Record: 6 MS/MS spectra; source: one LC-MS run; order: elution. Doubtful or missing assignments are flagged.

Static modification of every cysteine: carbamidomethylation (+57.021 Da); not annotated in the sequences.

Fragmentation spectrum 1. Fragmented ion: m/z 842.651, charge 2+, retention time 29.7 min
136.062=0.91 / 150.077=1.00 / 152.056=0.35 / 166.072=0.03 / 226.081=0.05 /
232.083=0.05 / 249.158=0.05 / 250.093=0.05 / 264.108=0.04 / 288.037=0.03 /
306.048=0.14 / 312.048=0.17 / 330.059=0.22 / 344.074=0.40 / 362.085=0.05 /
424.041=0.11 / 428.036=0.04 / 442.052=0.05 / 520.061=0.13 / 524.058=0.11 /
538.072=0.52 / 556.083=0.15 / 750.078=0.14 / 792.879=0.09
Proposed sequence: unidentified

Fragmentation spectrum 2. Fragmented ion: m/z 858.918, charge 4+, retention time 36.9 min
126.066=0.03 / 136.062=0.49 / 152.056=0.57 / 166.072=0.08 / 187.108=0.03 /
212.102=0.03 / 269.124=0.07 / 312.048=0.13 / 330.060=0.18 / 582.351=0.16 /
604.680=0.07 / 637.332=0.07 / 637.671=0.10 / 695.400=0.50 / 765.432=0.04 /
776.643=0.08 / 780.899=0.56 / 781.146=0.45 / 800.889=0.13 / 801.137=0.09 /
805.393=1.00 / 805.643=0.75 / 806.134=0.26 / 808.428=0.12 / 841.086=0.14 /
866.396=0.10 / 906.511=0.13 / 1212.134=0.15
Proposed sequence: unassigned

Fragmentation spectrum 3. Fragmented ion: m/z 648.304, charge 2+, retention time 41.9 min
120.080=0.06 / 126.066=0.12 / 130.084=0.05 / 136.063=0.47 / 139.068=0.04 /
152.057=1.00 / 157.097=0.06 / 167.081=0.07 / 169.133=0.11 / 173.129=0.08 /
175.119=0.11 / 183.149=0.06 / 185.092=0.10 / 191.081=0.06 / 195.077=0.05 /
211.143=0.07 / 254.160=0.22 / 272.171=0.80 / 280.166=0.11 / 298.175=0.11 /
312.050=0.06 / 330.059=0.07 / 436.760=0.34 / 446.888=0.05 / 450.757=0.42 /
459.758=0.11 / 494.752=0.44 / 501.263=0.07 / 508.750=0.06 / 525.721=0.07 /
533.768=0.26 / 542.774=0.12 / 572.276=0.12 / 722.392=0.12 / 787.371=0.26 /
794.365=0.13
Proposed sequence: (ac)-AAKS(ph)TQDSLPR (outside chance, 20%); alternatively (ac)-AAKSTQDS(ph)LPR (outside chance, 10%)
Peak annotations for the leading candidate:
* 157.10 = a(2)
* 167.08 = b(2)-H2O
* 175.12 = y(1)
* 185.09 = b(2)
* 254.16 = y(2)-H2O
* 272.17 = y(2)

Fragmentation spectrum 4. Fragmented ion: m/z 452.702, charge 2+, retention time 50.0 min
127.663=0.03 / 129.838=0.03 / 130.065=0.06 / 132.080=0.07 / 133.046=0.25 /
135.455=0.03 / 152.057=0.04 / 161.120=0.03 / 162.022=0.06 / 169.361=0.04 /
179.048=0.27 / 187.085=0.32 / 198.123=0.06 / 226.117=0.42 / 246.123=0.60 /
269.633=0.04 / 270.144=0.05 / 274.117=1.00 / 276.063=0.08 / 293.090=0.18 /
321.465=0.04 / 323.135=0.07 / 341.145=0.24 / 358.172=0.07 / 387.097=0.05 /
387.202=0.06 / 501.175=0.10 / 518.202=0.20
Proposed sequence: no confident match

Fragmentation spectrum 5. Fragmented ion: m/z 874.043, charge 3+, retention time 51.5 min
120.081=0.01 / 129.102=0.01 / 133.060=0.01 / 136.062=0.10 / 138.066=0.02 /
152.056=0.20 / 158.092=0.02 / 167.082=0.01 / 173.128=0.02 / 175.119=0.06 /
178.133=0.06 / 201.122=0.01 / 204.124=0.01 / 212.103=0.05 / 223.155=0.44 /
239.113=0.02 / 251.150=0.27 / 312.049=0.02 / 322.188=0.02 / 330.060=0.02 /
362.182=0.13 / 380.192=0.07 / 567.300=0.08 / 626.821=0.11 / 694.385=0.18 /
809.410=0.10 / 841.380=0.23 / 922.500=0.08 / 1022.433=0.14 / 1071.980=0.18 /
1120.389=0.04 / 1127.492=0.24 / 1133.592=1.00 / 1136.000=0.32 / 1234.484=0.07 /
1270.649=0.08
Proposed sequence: no reliable match

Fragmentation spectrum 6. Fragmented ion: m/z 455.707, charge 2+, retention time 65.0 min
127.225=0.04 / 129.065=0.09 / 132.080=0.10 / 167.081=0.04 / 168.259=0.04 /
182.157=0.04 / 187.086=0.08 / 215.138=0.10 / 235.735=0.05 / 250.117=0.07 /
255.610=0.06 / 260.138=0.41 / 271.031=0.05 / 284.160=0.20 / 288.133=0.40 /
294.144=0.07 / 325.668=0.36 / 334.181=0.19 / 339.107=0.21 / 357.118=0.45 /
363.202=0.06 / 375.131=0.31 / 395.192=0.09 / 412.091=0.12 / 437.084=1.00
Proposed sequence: TWLQS(ph)PV (favoured, 65%)
Peak annotations:
* 215.14 = y(2)
* 260.14 = a(2)
* 284.16 = y(3)-H3PO4
* 288.13 = b(2)

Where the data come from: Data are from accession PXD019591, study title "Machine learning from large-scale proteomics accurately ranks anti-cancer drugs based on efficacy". organism=Homo sapiens. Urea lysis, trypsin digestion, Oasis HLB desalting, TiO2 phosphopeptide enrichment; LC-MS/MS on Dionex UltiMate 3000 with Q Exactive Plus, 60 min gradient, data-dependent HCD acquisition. The sample: material: cancer cell line. The digesting enzyme was trypsin. The data come from Q Exactive Plus.